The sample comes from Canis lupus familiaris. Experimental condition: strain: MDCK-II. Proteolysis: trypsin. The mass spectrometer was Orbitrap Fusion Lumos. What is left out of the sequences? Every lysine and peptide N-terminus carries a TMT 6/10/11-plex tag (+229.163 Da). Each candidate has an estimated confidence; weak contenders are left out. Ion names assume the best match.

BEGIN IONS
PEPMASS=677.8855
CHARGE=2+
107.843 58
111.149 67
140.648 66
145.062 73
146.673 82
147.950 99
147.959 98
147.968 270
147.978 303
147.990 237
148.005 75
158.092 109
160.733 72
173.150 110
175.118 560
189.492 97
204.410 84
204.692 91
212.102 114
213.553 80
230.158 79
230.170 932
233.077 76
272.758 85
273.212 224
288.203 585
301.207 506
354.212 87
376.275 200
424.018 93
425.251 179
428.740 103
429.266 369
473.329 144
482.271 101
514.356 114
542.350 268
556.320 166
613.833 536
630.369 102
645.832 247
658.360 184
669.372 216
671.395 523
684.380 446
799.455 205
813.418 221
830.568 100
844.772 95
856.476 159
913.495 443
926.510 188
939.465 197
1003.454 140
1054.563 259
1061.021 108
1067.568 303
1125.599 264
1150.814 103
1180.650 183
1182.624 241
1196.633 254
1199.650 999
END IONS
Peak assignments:
y1-NH3 158.092
y1 175.118
int GGP 212.102
cleaved tag 230.170
a1 273.212
y2 288.203
b1 301.207
y4-NH3 425.251
b2 429.266
y5-NH3 482.271
a3 514.356
b3 542.350
y6 556.320
p-NH3++ 669.372
b4 671.395
y7 684.380
b5 799.455
y8 813.418
b6 856.476
b7 913.495
y9 926.510
y10 1054.563
b9 1067.568
b10 1180.650
Sequence: AQLEQGGPGIR
Chance of being right: 99%
Not ruled out: nothing close
Chemical formula: C55[13C]4H100N17[15N]O18; Calculated mass: 1353.7568 Da; Precursor mass error: -0.2 ppm; Matched intensity: 54%; Bond coverage: 9 of 10; Neutral mass: 1353.756 Da; Residues the ladder does not order: P8-G9